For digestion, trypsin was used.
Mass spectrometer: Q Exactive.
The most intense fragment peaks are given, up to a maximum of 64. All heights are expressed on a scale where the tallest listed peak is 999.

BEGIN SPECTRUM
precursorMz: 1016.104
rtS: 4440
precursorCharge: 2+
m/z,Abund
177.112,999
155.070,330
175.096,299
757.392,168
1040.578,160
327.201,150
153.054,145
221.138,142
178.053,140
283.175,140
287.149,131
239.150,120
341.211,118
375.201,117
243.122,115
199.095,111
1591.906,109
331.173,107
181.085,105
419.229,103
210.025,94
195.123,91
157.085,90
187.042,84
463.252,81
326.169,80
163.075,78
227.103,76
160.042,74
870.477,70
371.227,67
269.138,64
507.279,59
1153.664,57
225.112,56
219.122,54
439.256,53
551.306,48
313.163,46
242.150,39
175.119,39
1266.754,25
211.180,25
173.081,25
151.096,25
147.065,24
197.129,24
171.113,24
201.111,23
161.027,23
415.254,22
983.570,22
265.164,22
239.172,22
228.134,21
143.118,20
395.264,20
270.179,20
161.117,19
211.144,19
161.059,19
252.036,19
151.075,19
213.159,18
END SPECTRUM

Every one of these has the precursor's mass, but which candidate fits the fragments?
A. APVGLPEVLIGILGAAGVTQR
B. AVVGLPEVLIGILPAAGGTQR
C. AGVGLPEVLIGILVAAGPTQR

Option B, AVVGLPEVLIGILPAAGGTQR.

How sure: firm, 99%
Identified fragments:
- a(2), 143.118
- b(2), 171.113
- y(1), 175.119
- b(3), 270.179
- b(4), 327.201
- y(8), 757.392
- y(9), 870.477
- y(10), 983.570
- y(11), 1040.578
- y(12), 1153.664
- y(13), 1266.754
- y(16), 1591.906